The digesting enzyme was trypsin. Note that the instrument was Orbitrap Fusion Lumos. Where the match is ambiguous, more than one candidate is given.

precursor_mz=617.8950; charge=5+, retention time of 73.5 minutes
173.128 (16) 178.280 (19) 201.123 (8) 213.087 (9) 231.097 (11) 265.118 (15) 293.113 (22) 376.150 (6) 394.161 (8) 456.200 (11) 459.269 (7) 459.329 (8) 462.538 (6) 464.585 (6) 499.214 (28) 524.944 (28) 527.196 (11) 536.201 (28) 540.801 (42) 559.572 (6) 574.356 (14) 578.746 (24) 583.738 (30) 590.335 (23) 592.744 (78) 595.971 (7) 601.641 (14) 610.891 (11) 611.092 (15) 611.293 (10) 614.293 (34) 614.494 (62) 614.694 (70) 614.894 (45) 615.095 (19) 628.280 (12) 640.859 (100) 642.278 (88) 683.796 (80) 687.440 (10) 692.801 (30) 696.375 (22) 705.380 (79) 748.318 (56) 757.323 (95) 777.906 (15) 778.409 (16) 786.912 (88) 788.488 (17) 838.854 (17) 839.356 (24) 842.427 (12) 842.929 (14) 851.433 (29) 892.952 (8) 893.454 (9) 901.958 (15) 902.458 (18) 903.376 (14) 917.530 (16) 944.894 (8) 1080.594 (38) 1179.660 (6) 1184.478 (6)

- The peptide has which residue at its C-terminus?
  Lysine (K)

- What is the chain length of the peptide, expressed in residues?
  26 residues in total.

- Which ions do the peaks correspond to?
  459.329 -> y4 | 574.356 -> y5 | 687.440 -> y6 | 788.488 -> y7 | 917.530 -> y8 | 459.269 -> y8++ | 1080.594 -> y9 | 540.801 -> y9++ | 1179.660 -> y10 | 590.335 -> y10++ | 640.859 -> y11++ | 705.380 -> y12++ | 786.912 -> y13++ | 524.944 -> y13+++ | 851.433 -> y14++ | 901.958 -> y15++ | 601.641 -> y15+++ | 536.201 -> b9++ | 1184.478 -> b10 | 592.744 -> b10++ | 642.278 -> b11++ | 692.801 -> b12++ | 757.323 -> b13++ | 838.854 -> b14++ | 559.572 -> b14+++ | 903.376 -> b15++ | 696.375 -> y12-H2O++ | 777.906 -> y13-H2O++ | 842.427 -> y14-H2O++ | 892.952 -> y15-H2O++ | 527.196 -> b9-H2O++ | 583.738 -> b10-H2O++ | 683.796 -> b12-H2O++ | 748.318 -> b13-H2O++ | 944.894 -> b16-H2O++ | 614.293 -> parent-H2O^5 | 614.494 -> parent-NH3^5 | 173.128 -> SL-CO internal | 201.123 -> SL internal | 213.087 -> TE-H2O internal | 231.097 -> TE internal | 265.118 -> EY-CO internal | 293.113 -> EY internal | 376.150 -> TEY-H2O internal | 394.161 -> TEY internal | 614.694 -> parent-NH3^5 M+1 | 614.894 -> parent-NH3^5 M+2 | 615.095 -> parent-NH3^5 M+3 | 778.409 -> y13-H2O++ M+1 | 839.356 -> b14++ M+1 | 842.929 -> y14-H2O++ M+1 | 893.454 -> y15-H2O++ M+1 | 902.458 -> y15++ M+1

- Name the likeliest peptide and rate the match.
  AYNHDMHDSLVTEYETVYETLDALKK
Posterior probability: 99%

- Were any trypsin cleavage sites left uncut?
  After K25; 1 in total.

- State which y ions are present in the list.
  y4, y5, y6, y7, y8, y9, y10, y11, y12, y13, y14 and y15.